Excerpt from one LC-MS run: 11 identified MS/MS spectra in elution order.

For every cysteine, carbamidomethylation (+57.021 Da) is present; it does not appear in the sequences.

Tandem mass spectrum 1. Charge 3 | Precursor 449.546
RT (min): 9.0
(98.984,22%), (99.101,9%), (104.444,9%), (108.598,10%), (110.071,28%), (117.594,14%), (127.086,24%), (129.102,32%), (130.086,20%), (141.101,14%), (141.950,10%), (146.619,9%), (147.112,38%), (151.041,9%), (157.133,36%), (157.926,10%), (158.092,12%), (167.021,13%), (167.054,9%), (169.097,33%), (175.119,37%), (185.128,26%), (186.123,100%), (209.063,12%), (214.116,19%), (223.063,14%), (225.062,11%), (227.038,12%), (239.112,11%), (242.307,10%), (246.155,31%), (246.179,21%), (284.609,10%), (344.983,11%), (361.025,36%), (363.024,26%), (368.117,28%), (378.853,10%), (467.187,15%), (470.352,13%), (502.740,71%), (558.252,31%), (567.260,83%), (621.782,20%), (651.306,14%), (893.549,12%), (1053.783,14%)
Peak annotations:
m/z 175.12: y1
m/z 246.16: y2
m/z 502.74: y9++
m/z 567.26: y10++
m/z 214.12: b2
m/z 558.25: b6
m/z 158.09: y1-NH3
m/z 186.12: a2
Peptide matches: {"NVEGASEREEAR": "90%"}

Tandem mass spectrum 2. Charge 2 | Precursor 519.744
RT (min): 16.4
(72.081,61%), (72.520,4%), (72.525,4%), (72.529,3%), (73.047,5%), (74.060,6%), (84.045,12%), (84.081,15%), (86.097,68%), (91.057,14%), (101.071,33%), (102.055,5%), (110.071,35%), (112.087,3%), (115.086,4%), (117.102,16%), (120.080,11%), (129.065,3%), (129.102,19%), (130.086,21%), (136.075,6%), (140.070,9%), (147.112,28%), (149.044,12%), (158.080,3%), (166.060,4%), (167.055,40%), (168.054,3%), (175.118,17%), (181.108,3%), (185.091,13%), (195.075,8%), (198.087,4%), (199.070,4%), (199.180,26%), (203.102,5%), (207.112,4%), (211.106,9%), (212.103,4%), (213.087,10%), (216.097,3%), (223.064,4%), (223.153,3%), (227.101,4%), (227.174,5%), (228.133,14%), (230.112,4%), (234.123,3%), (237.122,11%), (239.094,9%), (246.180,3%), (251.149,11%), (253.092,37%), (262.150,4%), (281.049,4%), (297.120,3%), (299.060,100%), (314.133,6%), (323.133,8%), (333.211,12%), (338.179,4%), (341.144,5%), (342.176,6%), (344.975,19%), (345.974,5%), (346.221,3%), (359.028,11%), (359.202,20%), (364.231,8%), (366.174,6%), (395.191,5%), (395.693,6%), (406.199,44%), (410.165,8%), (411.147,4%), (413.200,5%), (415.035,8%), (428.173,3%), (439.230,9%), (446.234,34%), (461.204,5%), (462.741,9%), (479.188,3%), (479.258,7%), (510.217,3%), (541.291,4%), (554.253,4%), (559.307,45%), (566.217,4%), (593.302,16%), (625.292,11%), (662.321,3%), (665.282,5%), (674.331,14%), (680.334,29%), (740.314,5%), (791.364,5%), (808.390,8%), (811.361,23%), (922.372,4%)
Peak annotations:
m/z 175.12: y1
m/z 338.18: y2
m/z 439.23: y3
m/z 554.25: y4
m/z 625.29: y5
m/z 740.31: y6
m/z 811.36: y7
m/z 228.13: b2
m/z 922.37: y8-NH3
m/z 461.20: y8-H2O++
m/z 211.11: b2-NH3
m/z 72.08: immonium V
m/z 74.06: immonium T
m/z 84.05: immonium Q-NH3
m/z 101.07: immonium Q
m/z 112.09: immonium R-NH3
m/z 136.08: immonium Y
Peptide matches: {"VQADADTYR": "90%", "ETQSFSPSR": "5%"}
Probably mixed in: ILHDPESVK, 2+, precursor 519.28. Ions: y1 147.11, b2 227.17, y2 246.18, y3 333.21, b3 364.23, b4 479.26, y5 559.31, y6 674.33

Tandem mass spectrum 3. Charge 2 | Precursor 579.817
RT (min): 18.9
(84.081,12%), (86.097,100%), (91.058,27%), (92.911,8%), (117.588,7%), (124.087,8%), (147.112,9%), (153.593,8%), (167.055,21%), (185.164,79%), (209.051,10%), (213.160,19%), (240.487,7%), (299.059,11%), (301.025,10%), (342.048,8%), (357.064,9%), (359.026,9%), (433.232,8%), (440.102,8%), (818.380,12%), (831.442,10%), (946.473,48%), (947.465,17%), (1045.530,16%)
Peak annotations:
m/z 147.11: y1
m/z 831.44: y8
m/z 946.47: y9
m/z 1045.53: y10
m/z 213.16: b2
m/z 185.16: a2
m/z 84.08: immonium K-NH3
m/z 86.10: immonium L/I
Peptide matches: {"IVDGSVRPGMK": "90%"}

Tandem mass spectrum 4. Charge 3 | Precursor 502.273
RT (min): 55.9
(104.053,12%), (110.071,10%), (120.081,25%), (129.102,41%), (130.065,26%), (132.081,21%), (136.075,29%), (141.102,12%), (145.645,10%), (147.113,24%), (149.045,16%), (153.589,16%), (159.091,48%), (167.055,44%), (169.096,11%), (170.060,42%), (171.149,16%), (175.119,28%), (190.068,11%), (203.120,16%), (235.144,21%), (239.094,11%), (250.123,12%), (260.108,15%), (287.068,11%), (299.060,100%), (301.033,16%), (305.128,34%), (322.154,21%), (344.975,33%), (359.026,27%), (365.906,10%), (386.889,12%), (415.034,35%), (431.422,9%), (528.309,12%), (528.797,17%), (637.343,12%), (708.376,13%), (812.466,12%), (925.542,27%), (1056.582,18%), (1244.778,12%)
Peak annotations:
m/z 147.11: y1
m/z 528.31: y5
m/z 812.47: y7
m/z 925.54: y8
m/z 1056.58: y9
m/z 528.80: y9++
m/z 129.10: y1-H2O
m/z 322.15: a2
m/z 104.05: immonium M
m/z 136.08: immonium Y
m/z 159.09: immonium W
Peptide matches: {"WYVMIQRPLGNK": "90%"}

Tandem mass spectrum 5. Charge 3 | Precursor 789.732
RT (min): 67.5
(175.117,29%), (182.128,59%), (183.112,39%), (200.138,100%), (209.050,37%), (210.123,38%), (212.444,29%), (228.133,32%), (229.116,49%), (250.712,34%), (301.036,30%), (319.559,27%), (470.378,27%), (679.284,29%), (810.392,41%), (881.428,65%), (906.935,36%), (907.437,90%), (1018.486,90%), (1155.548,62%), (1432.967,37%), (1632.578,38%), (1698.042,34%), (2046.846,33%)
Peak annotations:
m/z 175.12: y1
m/z 810.39: y8
m/z 881.43: y9
m/z 1018.49: y10
m/z 1155.55: y11
m/z 906.94: y16++
m/z 228.13: b2
m/z 210.12: b2-H2O
m/z 200.14: a2
m/z 229.12: internal-LD
Peptide matches: {"QVLDVPLYHFHHAGGGFSVMR": "90%"}

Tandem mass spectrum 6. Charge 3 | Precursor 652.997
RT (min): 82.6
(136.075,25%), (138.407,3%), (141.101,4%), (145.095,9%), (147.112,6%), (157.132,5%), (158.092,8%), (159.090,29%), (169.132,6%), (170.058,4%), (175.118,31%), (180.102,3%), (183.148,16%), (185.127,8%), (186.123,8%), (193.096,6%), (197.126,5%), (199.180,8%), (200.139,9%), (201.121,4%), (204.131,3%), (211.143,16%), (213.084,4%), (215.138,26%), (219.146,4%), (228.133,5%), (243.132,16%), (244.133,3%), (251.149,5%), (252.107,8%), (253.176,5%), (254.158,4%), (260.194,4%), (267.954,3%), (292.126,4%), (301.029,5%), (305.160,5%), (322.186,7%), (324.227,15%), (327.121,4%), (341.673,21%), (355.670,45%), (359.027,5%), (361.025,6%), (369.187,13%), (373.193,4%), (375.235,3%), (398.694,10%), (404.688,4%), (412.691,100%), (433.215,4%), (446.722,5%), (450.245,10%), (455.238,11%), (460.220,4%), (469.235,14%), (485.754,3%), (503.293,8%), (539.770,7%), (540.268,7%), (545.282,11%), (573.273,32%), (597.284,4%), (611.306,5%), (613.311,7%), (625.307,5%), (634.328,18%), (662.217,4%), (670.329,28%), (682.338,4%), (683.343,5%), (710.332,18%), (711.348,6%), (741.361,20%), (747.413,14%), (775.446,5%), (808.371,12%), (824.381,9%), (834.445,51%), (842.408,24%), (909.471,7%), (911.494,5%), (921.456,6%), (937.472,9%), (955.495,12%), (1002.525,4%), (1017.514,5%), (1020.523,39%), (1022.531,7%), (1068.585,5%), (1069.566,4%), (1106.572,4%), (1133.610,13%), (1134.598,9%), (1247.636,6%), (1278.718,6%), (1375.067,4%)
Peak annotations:
m/z 175.12: y1
m/z 375.24: y3
m/z 503.29: y4
m/z 634.33: y5
m/z 747.41: y6
m/z 834.45: y7
m/z 1020.52: y8
m/z 1133.61: y9
m/z 1247.64: y10
m/z 254.16: b2
m/z 369.19: b3
m/z 573.27: b5
m/z 710.33: b6
m/z 355.67: b6++
m/z 824.38: b7
m/z 412.69: b7++
m/z 937.47: b8
m/z 469.24: b8++
m/z 842.41: b14++
m/z 158.09: y1-NH3
m/z 1002.53: y8-H2O
m/z 597.28: b10-NH3++
m/z 545.28: a5
m/z 682.34: a6
m/z 909.47: a8
m/z 200.14: internal-NL-CO
m/z 201.12: internal-SL
m/z 213.08: internal-PD
m/z 228.13: internal-NL
m/z 252.11: internal-HN
m/z 460.22: internal-SLMQ
m/z 159.09: immonium W
Peptide matches: {"RPDGFHNLWSLMQTVR": "99%"}
Probably mixed in: LEWQHNIQVGKPLLLTAGYQFR, 4+, precursor 653.61. Ions: b2 243.13, y2 322.19, y3 450.25, y5 670.33, y6 741.36, b6 808.37, b7 921.46, y8 955.50, y9 1068.59, y11 1278.72

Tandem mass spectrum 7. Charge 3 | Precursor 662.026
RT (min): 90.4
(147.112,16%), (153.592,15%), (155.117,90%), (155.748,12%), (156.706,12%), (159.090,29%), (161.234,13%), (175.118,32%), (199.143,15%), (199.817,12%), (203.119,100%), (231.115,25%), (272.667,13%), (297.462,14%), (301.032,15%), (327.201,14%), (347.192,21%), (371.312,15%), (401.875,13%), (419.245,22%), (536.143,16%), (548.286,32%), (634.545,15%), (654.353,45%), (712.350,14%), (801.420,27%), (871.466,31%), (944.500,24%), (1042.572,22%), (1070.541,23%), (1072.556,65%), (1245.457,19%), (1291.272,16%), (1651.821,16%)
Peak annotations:
m/z 147.11: y1
m/z 347.19: y3
m/z 654.35: y6
m/z 801.42: y7
m/z 1042.57: y10
m/z 871.47: b8
Peptide matches: {"KVEQMLAAAAGLFGHLAEK": "90%"}

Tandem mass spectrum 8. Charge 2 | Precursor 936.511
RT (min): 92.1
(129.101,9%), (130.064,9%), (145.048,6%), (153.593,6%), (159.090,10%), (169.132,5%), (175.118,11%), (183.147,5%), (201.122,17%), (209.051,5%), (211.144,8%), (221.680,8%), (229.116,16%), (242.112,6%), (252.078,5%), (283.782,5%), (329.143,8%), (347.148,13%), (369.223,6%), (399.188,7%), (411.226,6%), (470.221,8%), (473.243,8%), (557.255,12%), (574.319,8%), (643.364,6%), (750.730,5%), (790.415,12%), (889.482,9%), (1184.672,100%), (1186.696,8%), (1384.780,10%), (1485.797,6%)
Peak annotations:
m/z 175.12: y1
m/z 473.24: y5
m/z 790.42: y8
m/z 889.48: y9
m/z 1184.67: y12
m/z 1384.78: y14
m/z 229.12: b2
m/z 399.19: b4-H2O
m/z 470.22: b5-H2O
m/z 557.26: b6-H2O
m/z 201.12: a2
m/z 183.15: internal-IP-CO
m/z 211.14: internal-IP
m/z 242.11: internal-PSG
Peptide matches: {"DITSASIPVVVFVAPSGGR": "90%"}

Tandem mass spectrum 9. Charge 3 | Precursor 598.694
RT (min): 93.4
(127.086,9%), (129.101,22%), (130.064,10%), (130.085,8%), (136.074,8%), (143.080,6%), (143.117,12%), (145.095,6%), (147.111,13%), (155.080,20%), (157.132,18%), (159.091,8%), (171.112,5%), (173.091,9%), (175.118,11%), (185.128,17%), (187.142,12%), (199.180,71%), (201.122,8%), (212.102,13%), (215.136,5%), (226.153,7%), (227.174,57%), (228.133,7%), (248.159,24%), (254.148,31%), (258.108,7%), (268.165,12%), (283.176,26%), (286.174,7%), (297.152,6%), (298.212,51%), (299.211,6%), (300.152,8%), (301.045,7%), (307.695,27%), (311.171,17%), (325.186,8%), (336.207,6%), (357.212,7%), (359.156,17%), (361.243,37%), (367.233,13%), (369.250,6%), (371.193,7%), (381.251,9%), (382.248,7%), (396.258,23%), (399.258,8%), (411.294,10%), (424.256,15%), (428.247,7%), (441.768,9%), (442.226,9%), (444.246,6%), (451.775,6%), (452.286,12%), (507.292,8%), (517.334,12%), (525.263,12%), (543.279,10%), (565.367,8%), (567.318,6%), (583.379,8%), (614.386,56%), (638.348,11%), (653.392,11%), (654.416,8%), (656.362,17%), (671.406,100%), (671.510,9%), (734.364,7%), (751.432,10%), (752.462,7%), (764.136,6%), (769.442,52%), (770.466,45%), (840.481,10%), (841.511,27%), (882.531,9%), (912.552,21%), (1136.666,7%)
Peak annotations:
m/z 147.11: y1
m/z 248.16: y2
m/z 361.24: y3
m/z 517.33: y5
m/z 614.39: y6
m/z 307.70: y6++
m/z 671.41: y7
m/z 336.21: y7++
m/z 841.51: y9
m/z 912.55: y10
m/z 227.17: b2
m/z 298.21: b3
m/z 411.29: b4
m/z 583.38: b6
m/z 654.42: b7
m/z 769.44: b8
m/z 882.53: b9
m/z 129.10: y1-H2O
m/z 130.09: y1-NH3
m/z 653.39: y7-H2O
m/z 752.46: y8-H2O
m/z 565.37: b6-H2O
m/z 751.43: b8-H2O
m/z 199.18: a2
m/z 127.09: internal-GP-CO
m/z 143.08: internal-AA
m/z 143.12: internal-AV-CO
m/z 145.10: internal-TA-CO
m/z 155.08: internal-GP
m/z 157.13: internal-LA-CO
m/z 171.11: internal-AV
m/z 173.09: internal-TA
m/z 185.13: internal-LA
m/z 187.14: internal-LT-CO
m/z 212.10: internal-GPG
m/z 215.14: internal-LT
m/z 228.13: internal-AVG
m/z 254.15: internal-VGP
m/z 258.11: internal-AAD
m/z 268.17: internal-ALT-H2O
m/z 286.17: internal-ALT
m/z 300.15: internal-ADI
m/z 311.17: internal-VGPG
m/z 325.19: internal-AVGP
m/z 357.21: internal-ALTA
m/z 359.16: internal-TAAD
m/z 367.23: internal-PGVL
m/z 371.19: internal-AADI
m/z 399.26: internal-LALT
Peptide matches: {"LLALTAADIAAVGPGVLTK": "99%"}

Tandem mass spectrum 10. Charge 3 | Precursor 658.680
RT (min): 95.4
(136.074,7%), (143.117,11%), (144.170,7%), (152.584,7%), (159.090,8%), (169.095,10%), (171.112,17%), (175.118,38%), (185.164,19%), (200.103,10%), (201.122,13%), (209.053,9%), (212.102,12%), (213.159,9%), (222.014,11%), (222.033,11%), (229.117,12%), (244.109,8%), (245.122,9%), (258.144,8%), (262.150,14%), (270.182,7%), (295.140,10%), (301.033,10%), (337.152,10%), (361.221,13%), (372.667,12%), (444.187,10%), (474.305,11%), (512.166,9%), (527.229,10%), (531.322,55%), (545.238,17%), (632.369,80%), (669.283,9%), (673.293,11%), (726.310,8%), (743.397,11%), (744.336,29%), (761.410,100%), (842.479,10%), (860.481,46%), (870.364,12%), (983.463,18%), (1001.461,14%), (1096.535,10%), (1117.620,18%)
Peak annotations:
m/z 175.12: y1
m/z 262.15: y2
m/z 361.22: y3
m/z 474.31: y4
m/z 531.32: y5
m/z 632.37: y6
m/z 761.41: y7
m/z 860.48: y8
m/z 1117.62: y11
m/z 545.24: b5
m/z 673.29: b6
m/z 744.34: b7
m/z 1001.46: b10
m/z 245.12: y2-NH3
m/z 743.40: y7-H2O
m/z 842.48: y8-H2O
m/z 295.14: b3-H2O
m/z 527.23: b5-H2O
m/z 726.31: b7-H2O
m/z 983.46: b10-H2O
m/z 1096.54: b11-H2O
m/z 171.11: a2
m/z 185.16: internal-LV-CO
m/z 200.10: internal-QA
m/z 201.12: internal-LS
m/z 212.10: internal-PN
m/z 213.16: internal-LV
m/z 229.12: internal-VE
m/z 258.14: internal-LSG
m/z 270.18: internal-GLV
m/z 444.19: internal-PNTM
Peptide matches: {"TPNTMQALSGLVETGLVSR": "98%"}

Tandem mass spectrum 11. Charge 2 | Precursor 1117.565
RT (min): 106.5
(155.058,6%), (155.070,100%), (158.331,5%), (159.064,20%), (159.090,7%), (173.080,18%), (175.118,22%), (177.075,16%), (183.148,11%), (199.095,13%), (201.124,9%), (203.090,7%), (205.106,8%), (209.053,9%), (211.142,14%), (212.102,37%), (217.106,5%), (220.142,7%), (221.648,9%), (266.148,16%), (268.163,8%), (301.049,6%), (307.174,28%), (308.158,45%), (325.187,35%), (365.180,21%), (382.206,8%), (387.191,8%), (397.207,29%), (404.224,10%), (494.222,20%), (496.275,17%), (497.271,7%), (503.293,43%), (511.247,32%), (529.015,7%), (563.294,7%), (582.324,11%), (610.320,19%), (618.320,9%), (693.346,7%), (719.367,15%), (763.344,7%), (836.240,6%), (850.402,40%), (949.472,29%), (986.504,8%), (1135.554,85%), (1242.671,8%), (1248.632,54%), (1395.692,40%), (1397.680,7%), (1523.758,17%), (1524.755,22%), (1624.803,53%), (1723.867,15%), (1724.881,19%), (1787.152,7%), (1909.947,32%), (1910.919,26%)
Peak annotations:
m/z 175.12: y1
m/z 404.22: y3
m/z 503.29: y4
m/z 618.32: y5
m/z 719.37: y6
m/z 850.40: y7
m/z 949.47: y8
m/z 1135.55: y9
m/z 1248.63: y10
m/z 1395.69: y11
m/z 1523.76: y12
m/z 1624.80: y13
m/z 1723.87: y14
m/z 1909.95: y16
m/z 212.10: b2
m/z 325.19: b3
m/z 382.21: b4
m/z 511.25: b5
m/z 610.32: b6
m/z 986.50: b9
m/z 387.19: y3-NH3
m/z 307.17: b3-H2O
m/z 308.16: b3-NH3
m/z 365.18: b4-NH3
m/z 494.22: b5-NH3
m/z 693.35: b7-H2O
m/z 582.32: a6
m/z 183.15: internal-PL-CO
m/z 201.12: internal-VT
m/z 211.14: internal-PL
m/z 268.16: internal-PLG
m/z 397.21: internal-PLGE
m/z 496.28: internal-PLGEV
m/z 159.09: immonium W
m/z 1524.76: y12 isotope
m/z 1724.88: y14 isotope
Peptide matches: {"NPLGEVTQFIWVMTDVTQR": "99%"}

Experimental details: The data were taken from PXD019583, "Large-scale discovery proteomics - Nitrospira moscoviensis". Species: Nitrospira moscoviensis. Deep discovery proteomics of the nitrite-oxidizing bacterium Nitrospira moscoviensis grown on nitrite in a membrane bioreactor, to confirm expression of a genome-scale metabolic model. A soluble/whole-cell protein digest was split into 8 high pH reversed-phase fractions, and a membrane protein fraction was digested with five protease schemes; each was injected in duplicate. Experimental condition: run type: fraction series; strain: M-1; genome: NZ_CP011801.1; material: cells; medium: NOB mineral salts medium with nitrite; setting: membrane bioreactor, steady state; extract: soluble protein fraction, high pH reversed-phase fractionated; fraction: high pH fraction 8. The proteins underwent trypsin digestion. Instrument of acquisition: Q Exactive.